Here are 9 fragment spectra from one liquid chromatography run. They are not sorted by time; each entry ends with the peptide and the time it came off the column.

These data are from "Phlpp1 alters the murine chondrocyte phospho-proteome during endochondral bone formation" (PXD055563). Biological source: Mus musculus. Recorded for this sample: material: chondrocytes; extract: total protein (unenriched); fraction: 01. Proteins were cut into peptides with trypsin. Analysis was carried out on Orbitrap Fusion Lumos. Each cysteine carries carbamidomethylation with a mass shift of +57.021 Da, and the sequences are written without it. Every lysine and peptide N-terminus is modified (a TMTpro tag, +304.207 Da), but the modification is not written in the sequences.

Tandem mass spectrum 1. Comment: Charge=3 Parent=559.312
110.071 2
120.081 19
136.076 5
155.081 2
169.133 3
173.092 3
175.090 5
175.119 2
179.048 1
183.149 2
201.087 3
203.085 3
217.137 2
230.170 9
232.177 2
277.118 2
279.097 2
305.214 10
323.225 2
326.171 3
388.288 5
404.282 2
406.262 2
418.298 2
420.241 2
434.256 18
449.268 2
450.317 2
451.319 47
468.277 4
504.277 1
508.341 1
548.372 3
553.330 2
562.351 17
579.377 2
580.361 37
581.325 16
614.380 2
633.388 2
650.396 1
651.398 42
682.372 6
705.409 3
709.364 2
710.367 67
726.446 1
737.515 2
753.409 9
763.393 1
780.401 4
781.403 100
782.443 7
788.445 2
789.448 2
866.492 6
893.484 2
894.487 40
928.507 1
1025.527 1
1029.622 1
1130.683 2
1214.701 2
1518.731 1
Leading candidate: EFEALMAEK
How sure: secure
Peaks accounted for: {"120.08": "F immonium", "173.09": "internal EA-CO", "175.09": "internal MA-CO", "201.09": "internal EA", "203.09": "internal MA", "277.12": "internal FE", "305.21": "whole tag", "406.26": "a1", "434.26": "b1", "451.32": "y1", "553.33": "a2", "562.35": "y2-H2O", "580.36": "y2", "581.33": "b2", "633.39": "y3-H2O", "651.40": "y3", "682.37": "a3", "710.37": "b3", "753.41": "a4", "763.39": "b4-H2O", "781.40": "b4", "782.44": "y4", "866.49": "a5", "894.49": "b5", "1025.53": "b6"}
Elution time: 96.1 minutes

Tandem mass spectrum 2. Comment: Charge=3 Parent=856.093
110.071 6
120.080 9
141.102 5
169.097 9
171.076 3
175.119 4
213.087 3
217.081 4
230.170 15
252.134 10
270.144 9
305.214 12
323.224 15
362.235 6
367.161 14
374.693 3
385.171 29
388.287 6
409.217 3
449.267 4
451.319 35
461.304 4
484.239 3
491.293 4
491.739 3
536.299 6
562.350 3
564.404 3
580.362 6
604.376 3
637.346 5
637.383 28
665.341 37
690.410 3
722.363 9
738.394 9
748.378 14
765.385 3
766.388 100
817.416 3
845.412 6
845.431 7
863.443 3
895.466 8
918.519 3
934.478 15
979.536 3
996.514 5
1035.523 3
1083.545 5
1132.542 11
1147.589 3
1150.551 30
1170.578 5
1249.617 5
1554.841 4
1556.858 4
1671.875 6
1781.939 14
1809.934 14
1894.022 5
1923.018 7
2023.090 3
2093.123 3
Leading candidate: GSSETPATDVFSSTEEGEK
How sure: secure
Peaks accounted for: {"120.08": "F immonium", "141.10": "internal PA-CO", "169.10": "internal PA", "217.08": "internal SE", "252.13": "internal TPA-H2O", "270.14": "internal TPA", "305.21": "whole tag", "362.24": "b1", "385.17": "internal PATD", "449.27": "b2", "451.32": "y1", "484.24": "internal PATDV", "536.30": "b3", "562.35": "y2-H2O", "580.36": "y2", "637.35": "a4", "637.38": "y3", "665.34": "b4", "738.39": "a5", "748.38": "b5-H2O", "766.39": "b5", "845.43": "b6-H2O", "863.44": "b6", "895.47": "y5", "934.48": "b7", "996.51": "y6", "1035.52": "b8", "1083.55": "y7", "1132.54": "b9-H2O", "1150.55": "b9", "1170.58": "y8", "1249.62": "b10"}
Elution time: 73.3 minutes

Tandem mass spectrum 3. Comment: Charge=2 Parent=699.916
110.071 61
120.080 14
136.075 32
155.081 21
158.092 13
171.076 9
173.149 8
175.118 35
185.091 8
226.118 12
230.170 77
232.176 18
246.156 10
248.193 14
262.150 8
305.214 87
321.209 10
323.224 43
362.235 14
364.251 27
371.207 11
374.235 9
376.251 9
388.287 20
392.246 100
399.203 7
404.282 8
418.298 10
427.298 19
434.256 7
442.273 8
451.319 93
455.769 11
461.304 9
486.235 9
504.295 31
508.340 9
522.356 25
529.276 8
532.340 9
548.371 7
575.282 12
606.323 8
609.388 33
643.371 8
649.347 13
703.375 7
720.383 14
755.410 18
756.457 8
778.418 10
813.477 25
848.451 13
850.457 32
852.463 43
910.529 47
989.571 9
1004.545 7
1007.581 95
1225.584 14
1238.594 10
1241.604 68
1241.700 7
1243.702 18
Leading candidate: SPPGFSAK
How sure: secure
Peaks accounted for: {"120.08": "F immonium", "305.21": "whole tag", "364.25": "a1", "392.25": "b1", "399.20": "internal PPGF", "451.32": "y1", "455.77": "y6++", "461.30": "a2", "486.24": "internal PPGFS", "504.30": "y7++", "522.36": "y2", "609.39": "y3", "643.37": "b4", "756.46": "y4", "813.48": "y5", "910.53": "y6", "989.57": "y7-H2O", "1007.58": "y7"}
Elution time: 62.4 minutes

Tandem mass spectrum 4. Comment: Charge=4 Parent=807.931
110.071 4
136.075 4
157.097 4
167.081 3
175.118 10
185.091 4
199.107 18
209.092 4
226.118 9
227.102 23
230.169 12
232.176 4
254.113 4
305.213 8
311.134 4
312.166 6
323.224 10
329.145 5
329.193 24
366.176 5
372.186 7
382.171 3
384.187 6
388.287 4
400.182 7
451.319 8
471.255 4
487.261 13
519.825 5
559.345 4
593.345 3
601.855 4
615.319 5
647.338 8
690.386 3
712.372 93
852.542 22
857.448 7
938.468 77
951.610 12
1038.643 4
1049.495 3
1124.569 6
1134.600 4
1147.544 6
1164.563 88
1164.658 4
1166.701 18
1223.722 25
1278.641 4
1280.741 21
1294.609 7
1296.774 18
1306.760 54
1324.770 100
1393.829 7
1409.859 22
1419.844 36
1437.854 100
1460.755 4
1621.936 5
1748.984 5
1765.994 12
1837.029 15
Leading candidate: KDVSQGTLPSSGAVEPEPEPQGTPGR
How sure: secure
Peaks accounted for: {"157.10": "internal PS-CO", "167.08": "internal PS-H2O", "175.12": "y1", "185.09": "internal PS", "199.11": "internal TP", "209.09": "internal EP-H2O", "226.12": "internal PQ", "227.10": "internal EP", "305.21": "whole tag", "312.17": "y3-NH3", "329.15": "internal PSSG", "329.19": "y3", "372.19": "internal VSQG", "384.19": "internal PQGT", "400.18": "internal PSSGA", "487.26": "y5", "519.83": "b4++", "615.32": "y6", "712.37": "y7", "852.54": "b2", "938.47": "y9", "951.61": "b3", "1038.64": "b4", "1049.50": "y10-H2O", "1147.54": "y11-NH3", "1164.56": "y11", "1166.70": "b5", "1223.72": "b6", "1296.77": "a7", "1306.76": "b7-H2O", "1324.77": "b7", "1409.86": "a8", "1419.84": "b8-H2O", "1437.85": "b8", "1621.94": "b10", "1765.99": "b12", "1837.03": "b13"}
Elution time: 62.3 minutes

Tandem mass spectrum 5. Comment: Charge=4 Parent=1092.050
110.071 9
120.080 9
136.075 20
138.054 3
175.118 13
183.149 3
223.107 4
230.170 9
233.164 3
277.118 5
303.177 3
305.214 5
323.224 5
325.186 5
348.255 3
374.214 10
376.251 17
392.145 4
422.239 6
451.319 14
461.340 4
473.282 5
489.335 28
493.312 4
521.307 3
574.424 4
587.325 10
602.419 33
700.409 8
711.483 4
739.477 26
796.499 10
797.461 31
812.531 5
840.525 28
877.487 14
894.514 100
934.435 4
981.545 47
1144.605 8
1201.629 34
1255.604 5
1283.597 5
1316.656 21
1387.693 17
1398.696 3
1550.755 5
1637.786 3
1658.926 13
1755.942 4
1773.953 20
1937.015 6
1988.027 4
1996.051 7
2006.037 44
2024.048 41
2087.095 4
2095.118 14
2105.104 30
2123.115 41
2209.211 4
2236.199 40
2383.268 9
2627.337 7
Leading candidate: ALIHTPPQRPQDDYSVLFEDTSYADGYSPPLNVAQR
How sure: secure
Peaks accounted for: {"110.07": "H immonium", "120.08": "F immonium", "136.08": "Y immonium", "175.12": "y1", "277.12": "internal FE", "303.18": "y2", "305.21": "whole tag", "325.19": "internal PLN", "348.26": "a1", "374.21": "y3", "376.25": "b1", "392.15": "internal FED", "422.24": "internal PPLN", "461.34": "a2", "473.28": "y4", "489.34": "b2", "521.31": "internal PPLNV", "574.42": "a3", "587.33": "y5", "602.42": "b3", "700.41": "y6", "711.48": "a4", "739.48": "b4", "797.46": "y7", "812.53": "a5", "840.53": "b5", "877.49": "y8-NH3", "894.51": "y8", "981.55": "y9", "1144.61": "y10", "1201.63": "y11", "1316.66": "y12", "1387.69": "y13", "1550.76": "y14", "1637.79": "y15", "1658.93": "b12", "1755.94": "b13-H2O", "1773.95": "b13", "1937.02": "b14", "1996.05": "a15", "2006.04": "b15-H2O", "2024.05": "b15", "2095.12": "a16", "2105.10": "b16-H2O", "2123.12": "b16", "2236.20": "b17", "2383.27": "b18", "2627.34": "b20"}
Elution time: 99.8 minutes

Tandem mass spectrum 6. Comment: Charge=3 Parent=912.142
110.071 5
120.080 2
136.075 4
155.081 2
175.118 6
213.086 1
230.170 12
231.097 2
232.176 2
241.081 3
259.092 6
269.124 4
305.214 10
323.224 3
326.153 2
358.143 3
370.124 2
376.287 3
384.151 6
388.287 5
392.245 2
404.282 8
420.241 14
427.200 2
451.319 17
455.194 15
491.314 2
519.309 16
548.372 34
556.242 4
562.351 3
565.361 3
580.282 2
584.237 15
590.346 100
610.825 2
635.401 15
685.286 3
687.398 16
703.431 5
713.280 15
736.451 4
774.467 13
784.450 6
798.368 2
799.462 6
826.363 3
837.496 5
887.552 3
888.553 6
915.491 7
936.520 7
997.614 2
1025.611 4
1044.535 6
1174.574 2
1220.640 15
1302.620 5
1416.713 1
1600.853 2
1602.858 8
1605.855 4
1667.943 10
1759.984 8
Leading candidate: DVAPPMEEEIVPGNDTTSPK
How sure: secure
Peaks accounted for: {"155.08": "internal PG", "231.10": "internal EE-CO", "241.08": "internal EE-H2O", "259.09": "internal EE", "269.12": "internal PGN", "305.21": "whole tag", "326.15": "internal PPM", "358.14": "internal PME", "384.15": "internal PGND", "392.25": "a1", "420.24": "b1", "451.32": "y1", "455.19": "internal PPME", "491.31": "a2", "519.31": "b2", "548.37": "y2", "562.35": "a3", "584.24": "internal PPMEE", "590.35": "b3", "610.83": "y9++", "635.40": "y3", "687.40": "b4", "713.28": "internal PPMEEE", "736.45": "y4", "784.45": "b5", "837.50": "y5", "915.49": "b6", "1044.54": "b7", "1220.64": "y9", "1302.62": "b9"}
Elution time: 84.6 minutes

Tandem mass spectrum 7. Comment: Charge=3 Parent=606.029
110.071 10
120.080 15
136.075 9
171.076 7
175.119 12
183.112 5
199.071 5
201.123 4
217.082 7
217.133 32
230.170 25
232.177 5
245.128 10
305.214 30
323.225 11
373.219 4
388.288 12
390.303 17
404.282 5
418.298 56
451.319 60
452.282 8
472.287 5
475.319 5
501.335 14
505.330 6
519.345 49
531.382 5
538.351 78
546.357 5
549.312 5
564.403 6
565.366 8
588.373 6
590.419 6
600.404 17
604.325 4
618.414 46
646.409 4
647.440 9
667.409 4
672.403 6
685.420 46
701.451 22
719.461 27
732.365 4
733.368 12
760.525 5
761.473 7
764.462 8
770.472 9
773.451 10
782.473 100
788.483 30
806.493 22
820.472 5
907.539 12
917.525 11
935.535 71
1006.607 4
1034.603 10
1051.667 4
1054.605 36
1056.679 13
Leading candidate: ITVTSEVPFSK
How sure: secure
Peaks accounted for: {"120.08": "F immonium", "183.11": "internal TV-H2O", "199.07": "internal SE-H2O", "201.12": "internal TV", "217.08": "internal SE", "217.13": "internal PF-CO", "245.13": "internal PF", "305.21": "whole tag", "390.30": "a1", "418.30": "b1", "451.32": "y1", "501.34": "b2-H2O", "519.35": "b2", "538.35": "y2", "549.31": "y7++", "590.42": "a3", "600.40": "b3-H2O", "618.41": "b3", "667.41": "y3-H2O", "685.42": "y3", "701.45": "b4-H2O", "719.46": "b4", "764.46": "y4-H2O", "782.47": "y4", "788.48": "b5-H2O", "806.49": "b5", "907.54": "a6", "917.53": "b6-H2O", "935.54": "b6", "1006.61": "a7", "1034.60": "b7"}
Elution time: 91.2 minutes

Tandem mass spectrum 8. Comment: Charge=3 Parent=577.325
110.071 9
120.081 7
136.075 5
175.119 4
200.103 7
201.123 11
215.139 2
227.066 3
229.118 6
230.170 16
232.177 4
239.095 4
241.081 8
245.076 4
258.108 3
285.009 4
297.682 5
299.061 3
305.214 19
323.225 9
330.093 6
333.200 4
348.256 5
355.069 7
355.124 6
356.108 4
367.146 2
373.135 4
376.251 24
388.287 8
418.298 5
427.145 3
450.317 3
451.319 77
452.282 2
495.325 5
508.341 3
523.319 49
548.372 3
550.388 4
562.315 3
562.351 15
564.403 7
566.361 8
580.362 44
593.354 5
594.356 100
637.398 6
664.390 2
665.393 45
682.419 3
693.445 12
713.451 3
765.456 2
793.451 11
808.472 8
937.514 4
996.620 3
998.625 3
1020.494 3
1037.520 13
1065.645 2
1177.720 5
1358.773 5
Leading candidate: AFAAQEDLEK
How sure: secure
Peaks accounted for: {"120.08": "F immonium", "200.10": "internal AQ", "201.12": "internal DL-CO", "227.07": "internal ED-H2O", "229.12": "internal DL", "245.08": "internal ED", "258.11": "internal QE", "305.21": "whole tag", "348.26": "a1", "355.12": "internal QED-H2O", "373.14": "internal QED", "376.25": "b1", "451.32": "y1", "495.33": "a2", "523.32": "b2", "562.35": "y2-H2O", "566.36": "a3", "580.36": "y2", "594.36": "b3", "637.40": "a4", "665.39": "b4", "693.45": "y3", "765.46": "a5", "793.45": "b5", "808.47": "y4", "937.51": "y5", "1020.49": "b7-NH3", "1037.52": "b7"}
Elution time: 73.2 minutes

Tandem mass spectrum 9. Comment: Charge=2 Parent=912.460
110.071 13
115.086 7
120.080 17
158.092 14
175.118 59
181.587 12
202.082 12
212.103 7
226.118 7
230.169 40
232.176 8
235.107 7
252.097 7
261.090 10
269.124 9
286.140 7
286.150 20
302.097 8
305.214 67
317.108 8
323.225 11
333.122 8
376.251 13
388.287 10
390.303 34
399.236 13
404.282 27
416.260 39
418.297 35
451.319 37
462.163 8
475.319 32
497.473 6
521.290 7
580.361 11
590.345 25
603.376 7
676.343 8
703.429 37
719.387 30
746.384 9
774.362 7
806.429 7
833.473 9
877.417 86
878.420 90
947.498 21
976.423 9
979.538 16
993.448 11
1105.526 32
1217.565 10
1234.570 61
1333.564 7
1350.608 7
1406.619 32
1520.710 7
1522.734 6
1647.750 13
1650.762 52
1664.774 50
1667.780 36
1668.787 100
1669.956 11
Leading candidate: IGDELDSNMELQR
How sure: secure
Peaks accounted for: {"158.09": "y1-NH3", "175.12": "y1", "286.15": "y2-NH3", "302.10": "internal GDE", "305.21": "whole tag", "317.11": "internal DSN", "333.12": "internal SNM", "390.30": "a1", "399.24": "y3-NH3", "416.26": "y3", "418.30": "b1", "462.16": "internal SNME", "475.32": "b2", "590.35": "b3", "676.34": "y5", "719.39": "b4", "877.42": "y7", "878.42": "y7 13C", "947.50": "b6", "1105.53": "y9", "1234.57": "y10", "1406.62": "y12"}
Elution time: 79.9 minutes